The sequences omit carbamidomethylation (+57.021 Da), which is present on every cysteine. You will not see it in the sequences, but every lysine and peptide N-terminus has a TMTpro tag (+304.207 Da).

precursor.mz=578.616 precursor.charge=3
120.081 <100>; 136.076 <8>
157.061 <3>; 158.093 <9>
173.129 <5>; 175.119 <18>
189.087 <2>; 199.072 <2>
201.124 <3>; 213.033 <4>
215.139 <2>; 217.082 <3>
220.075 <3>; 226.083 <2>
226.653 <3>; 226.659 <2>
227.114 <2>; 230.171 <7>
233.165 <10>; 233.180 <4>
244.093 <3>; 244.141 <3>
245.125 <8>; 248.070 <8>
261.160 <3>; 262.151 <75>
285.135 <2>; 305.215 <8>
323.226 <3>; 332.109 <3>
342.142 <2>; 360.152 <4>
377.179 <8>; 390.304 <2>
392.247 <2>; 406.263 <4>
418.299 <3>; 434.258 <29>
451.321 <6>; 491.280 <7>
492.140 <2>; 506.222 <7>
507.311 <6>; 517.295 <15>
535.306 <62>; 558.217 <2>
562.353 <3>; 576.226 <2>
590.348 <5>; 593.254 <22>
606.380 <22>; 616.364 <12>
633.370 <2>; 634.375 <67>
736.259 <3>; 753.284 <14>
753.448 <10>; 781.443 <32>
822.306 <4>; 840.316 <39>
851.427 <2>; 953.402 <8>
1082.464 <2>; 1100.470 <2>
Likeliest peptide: ETVFLSCSEDSR (very high, 99%)
Mods: only the fixed ones
Chemical formula: C66[13C]7H117N17[15N]2O27S
Theoretical neutral mass: 1732.8263 Da
Intensity explained: 89%
Bonds covered: 11 of 11
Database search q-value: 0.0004
Fragment assignments: immonium F at 120.081; y2 at 262.151; b3 at 634.375; b2 at 535.306; y7 at 840.316; b4 at 781.443; b1 at 434.258; y5 at 593.254; a3 at 606.380; y1 at 175.119; b2-H2O at 517.295; y6 at 753.284; b3-H2O at 616.364; a4 at 753.448; int. FL-CO at 233.165; y1-NH3 at 158.093; y3 at 377.179; int. SC at 248.070; intact tag at 305.215; y2-NH3 at 245.125; y8 at 953.402; y4 at 506.222; a2 at 507.311; int. TV-CO at 173.129; y3-NH3 at 360.152; y7-H2O at 822.306; a1 at 406.263; int. SED at 332.109; int. TV at 201.124; int. SE at 217.082; y6-NH3 at 736.259; int. SC-CO at 220.075; y2-H2O at 244.141; int. FL at 261.160; y5-NH3 at 576.226; int. SE-H2O at 199.072; int. CSED at 492.140; int. SE-CO at 189.087; y9 at 1100.470; y9-H2O at 1082.464

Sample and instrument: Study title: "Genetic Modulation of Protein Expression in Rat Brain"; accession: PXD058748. Derived from Rattus norvegicus. Protein digestion was performed with trypsin. Recorded with HCD fragmentation (instrument: Orbitrap Fusion).